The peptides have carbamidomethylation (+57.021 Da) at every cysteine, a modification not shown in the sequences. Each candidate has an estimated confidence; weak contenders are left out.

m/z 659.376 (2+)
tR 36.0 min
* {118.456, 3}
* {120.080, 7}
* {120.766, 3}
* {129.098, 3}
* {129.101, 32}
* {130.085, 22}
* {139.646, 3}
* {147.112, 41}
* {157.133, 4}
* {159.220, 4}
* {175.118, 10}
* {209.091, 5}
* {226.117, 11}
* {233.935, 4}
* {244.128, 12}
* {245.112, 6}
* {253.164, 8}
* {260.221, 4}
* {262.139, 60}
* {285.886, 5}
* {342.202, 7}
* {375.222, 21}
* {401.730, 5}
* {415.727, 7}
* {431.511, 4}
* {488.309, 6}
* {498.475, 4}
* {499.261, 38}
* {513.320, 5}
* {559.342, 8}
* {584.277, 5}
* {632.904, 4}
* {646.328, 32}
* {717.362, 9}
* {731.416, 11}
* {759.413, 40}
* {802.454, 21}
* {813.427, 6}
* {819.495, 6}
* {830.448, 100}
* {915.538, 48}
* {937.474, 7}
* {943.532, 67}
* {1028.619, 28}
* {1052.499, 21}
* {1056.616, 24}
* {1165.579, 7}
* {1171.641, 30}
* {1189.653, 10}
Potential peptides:
1. LRNDFIALLDK (99%)
Matched intensity: 83% | Bond coverage: 7 of 10 | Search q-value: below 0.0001 | Protein match: AAA ATPase (Fjoh_3041, A5FFF1) | Residues: 1672-1682 | Precursor neutral mass: 1316.737 Da
Ion assignments: 147.112 [y1 +K], 262.139 [y2 +D], 375.222 [y3 +L], 488.309 [y4 +L], 559.342 [y5 +A], 819.495 [y7 +FI], 499.261 [b4], 646.328 [b5 +F], 759.413 [b6 +I], 830.448 [b7 +A], 415.727 [b7^2], 943.532 [b8 +L], 1056.616 [b9 +L], 1171.641 [b10 +D], 129.101 [y1-H2O], 130.085 [y1-NH3], 244.128 [y2-H2O], 245.112 [y2-NH3], 253.164 [b2-NH3], 813.427 [b7-NH3], 731.416 [a6], 802.454 [a7], 915.538 [a8], 1028.619 [a9], 342.202 [int. LLD], 120.080 [immonium F]

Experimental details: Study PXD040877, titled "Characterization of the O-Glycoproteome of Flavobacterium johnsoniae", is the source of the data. In terms of species, the sample is from Flavobacterium johnsoniae UW101. Recorded for this sample: strain: UW101; material: soluble fraction; extract: SDS-PAGE gel bands, trypsin digest. Proteins were cut into peptides with trypsin. Source instrument: Orbitrap Fusion Lumos.